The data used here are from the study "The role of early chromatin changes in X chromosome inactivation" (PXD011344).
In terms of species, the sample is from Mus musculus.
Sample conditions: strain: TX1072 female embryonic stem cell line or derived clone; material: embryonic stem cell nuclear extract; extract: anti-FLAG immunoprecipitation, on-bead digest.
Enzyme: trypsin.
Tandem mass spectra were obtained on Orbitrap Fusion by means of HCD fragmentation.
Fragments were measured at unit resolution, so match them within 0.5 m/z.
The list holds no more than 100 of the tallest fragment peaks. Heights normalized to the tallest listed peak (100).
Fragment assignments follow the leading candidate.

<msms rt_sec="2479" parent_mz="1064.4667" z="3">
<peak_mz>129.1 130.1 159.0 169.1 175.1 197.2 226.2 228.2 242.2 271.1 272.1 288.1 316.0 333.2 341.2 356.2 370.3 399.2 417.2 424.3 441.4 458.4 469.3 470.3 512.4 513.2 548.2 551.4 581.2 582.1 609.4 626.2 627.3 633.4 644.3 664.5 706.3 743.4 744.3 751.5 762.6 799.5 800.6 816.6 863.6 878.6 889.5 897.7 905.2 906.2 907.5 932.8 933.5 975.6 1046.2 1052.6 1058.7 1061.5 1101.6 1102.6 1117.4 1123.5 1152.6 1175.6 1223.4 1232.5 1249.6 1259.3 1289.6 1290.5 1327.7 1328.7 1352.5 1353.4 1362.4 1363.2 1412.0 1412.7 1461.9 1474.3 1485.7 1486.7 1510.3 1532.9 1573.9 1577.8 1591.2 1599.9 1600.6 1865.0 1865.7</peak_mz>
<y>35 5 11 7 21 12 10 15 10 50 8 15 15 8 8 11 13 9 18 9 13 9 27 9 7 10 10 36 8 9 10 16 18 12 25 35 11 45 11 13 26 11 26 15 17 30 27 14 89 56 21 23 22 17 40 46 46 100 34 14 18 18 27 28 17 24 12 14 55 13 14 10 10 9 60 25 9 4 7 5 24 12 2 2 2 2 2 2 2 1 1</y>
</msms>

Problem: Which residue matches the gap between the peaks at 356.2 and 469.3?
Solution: The difference is 113.1, which corresponds to leucine or isoleucine (L/I), residue mass 113.1.

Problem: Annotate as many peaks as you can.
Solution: 228.2 is b2, 271.1 is y2, 333.2 is b6++, 356.2 is b3, 370.3 is y3, 441.4 is a4, 469.3 is b4, 470.3 is b4 isotope, 551.4 is b10++, 664.5 is b12++, 743.4 is y6, 744.3 is y6 isotope, 762.6 is b14++, 863.6 is b16++, 889.5 is b8, 932.8 is y16++, 1046.2 is y18++, 1058.7 is precursor-H2O+++, 1101.6 is b10, 1102.6 is b10 isotope, 1223.4 is y10, 1327.7 is b12, 1328.7 is b12 isotope, 1352.5 is y11, 1353.4 is y11 isotope, 1362.4 is y24++, 1412.0 is b25++

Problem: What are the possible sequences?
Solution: KVQIPVSHPDPEPVSDNEDDSYDEEVHD (confident, 99%)

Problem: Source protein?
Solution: Tight junction protein 1 (Tjp1, P39447), residues 111 to 138.

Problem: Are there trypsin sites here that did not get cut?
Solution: Yes; the enzyme missed 1, after K1.

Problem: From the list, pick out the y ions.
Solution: y2, y3, y6, y10, y11, y16, y18 and y24.

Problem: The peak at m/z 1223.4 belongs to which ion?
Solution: The peak at m/z 1223.4 is y10: the last 10 residues (DDSYDEEVHD), charge 1+.